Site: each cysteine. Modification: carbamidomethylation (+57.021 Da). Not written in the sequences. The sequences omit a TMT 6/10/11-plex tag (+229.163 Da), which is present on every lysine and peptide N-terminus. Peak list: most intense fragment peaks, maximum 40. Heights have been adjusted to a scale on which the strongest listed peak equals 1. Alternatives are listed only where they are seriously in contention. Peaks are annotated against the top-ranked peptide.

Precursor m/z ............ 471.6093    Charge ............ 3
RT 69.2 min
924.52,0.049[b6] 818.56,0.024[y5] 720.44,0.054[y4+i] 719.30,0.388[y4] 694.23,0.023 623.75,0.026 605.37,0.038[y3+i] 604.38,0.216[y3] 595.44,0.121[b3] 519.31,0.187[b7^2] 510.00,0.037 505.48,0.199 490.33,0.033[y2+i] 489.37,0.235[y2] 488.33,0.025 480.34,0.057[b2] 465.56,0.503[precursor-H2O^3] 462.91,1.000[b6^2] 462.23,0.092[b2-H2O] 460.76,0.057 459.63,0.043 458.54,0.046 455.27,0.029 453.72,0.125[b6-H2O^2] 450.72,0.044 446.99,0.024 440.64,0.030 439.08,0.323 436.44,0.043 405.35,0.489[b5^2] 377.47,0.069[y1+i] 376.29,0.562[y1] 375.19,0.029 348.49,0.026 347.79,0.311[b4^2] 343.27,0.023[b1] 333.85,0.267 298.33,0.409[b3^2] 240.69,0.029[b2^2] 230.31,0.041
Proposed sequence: IHDVDDIK
Posterior probability: 99%
Formula: C57[13C]8H107N13[15N]2O19
Precursor error: -1.1 ppm
Intensity explained: 79%
Source protein: DNA mismatch repair protein MutS (PAPYR_760, A0ABQ8UV48)
Observed mass: 1411.806 Da
Residues the ladder does not order: none

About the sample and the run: Species of origin: Paratrimastix pyriformis. Recorded for this sample: material: cells; tmt channels: differential centrifugation subcellular fractions (LOPIT). Cleaved with trypsin. Fragmentation: CID; instrument: Orbitrap Fusion. Fragment m/z values are accurate only to about 0.5.